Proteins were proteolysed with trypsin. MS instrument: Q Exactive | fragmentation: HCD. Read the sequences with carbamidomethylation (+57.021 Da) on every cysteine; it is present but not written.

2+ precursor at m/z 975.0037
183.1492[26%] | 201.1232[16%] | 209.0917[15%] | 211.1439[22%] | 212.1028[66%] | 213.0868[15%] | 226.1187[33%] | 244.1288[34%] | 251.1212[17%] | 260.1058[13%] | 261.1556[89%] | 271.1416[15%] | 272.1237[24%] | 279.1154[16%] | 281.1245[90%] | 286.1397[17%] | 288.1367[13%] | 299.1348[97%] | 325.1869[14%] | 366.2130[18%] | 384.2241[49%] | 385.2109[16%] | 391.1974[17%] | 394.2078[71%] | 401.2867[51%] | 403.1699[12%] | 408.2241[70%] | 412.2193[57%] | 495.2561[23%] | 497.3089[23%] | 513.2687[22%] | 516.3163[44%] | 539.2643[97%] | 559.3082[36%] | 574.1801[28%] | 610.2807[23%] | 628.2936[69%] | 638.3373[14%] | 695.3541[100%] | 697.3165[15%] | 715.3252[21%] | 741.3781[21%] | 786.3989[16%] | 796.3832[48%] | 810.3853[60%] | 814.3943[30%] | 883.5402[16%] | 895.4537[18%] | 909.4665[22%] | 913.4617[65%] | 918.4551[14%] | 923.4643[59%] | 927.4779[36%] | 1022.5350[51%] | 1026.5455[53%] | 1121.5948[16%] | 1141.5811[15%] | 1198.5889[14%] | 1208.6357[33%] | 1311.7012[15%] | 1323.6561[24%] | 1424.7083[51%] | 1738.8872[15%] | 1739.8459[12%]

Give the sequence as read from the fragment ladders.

Neutral mass 1947.993 Da (precursor m/z 975.0037, 2+).

With water plus a proton (19.018) as the starting point, the y ladder from the C-terminus reads:
y2 261.1556: +242.1378 = a gap that fits E + L/I, or K + N (order open)
y3 408.2241: +147.0685 = F
y4 539.2643: +131.0402 = M
y5 638.3373: +99.0730 = V
y6 695.3541: +57.0168 = G
y7 810.3853: +115.0312 = D
y8 923.4643: +113.0790 = L/I
y9 1022.5350: +99.0707 = V
y10 1121.5948: +99.0598 = V
y11 1208.6357: +87.0409 = S
y12 1323.6561: +115.0204 = D
y13 1424.7083: +101.0522 = T
Last y ion to whole peptide (MH+): 524.29 = a stretch that the mass alone does not identify

b-ion series, N-terminus onward, starting at 1.007 (a proton):
b2 211.1439: +210.1366 = a gap that fits L/I + P (order open)
b ion 325.1869: +114.0430 = perhaps N, or G + G
b ion 412.2193: +87.0324 = S
b ion 741.3781: +329.1588 = a stretch that the mass alone does not identify
b ion 927.4779: +186.0998 = a gap that fits S + V (order open)
b ion 1026.5455: +99.0676 = V

Given the precursor mass, the b ion at 412.2193 and the y ion at 1424.7083 break bonds that are 113.08 apart: L/I

Together the steps give [gap 210.1366][gap 114.0430]SLTDSVVLDGVMF[gap 242.1378], with each open stretch written as its mass. Read L as L or I.

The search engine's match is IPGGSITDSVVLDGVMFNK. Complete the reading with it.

The gap of 210.1366 is IP, calculated 210.137.
The gap of 114.0430 is GG, calculated 114.043.
The gap of 242.1378 is NK, calculated 242.138.
Total: 1947.998 Da calculated, 1947.993 Da from the precursor.

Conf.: 0.99
Peak annotations:
  695.3541 y6
  539.2643 y4
  299.1348 PGGS internal
  261.1556 y2
  394.2078 b5-H2O
  408.2241 y3
  212.1028 PGG internal
  810.3853 y7
  923.4643 y8
  412.2193 b5
  1026.5455 b11
  1022.5350 y9
  1424.7083 y13
  384.2241 a5
  927.4779 b10
  244.1288 y2-NH3
  1208.6357 y11
  183.1492 a2
  272.1237 DGV internal
  1323.6561 y12
  211.1439 b2
  513.2687 PGGSIT internal
  909.4665 b10-H2O
  741.3781 b8
  251.1212 MF-CO internal
  286.1397 LDG internal
  391.1974 y3-NH3
  1121.5948 y10
  201.1232 SI internal
  385.2109 VLDG internal
  279.1154 MF internal
  325.1869 b4
  638.3373 y5
  918.4551 y18 2+
  288.1367 GVM internal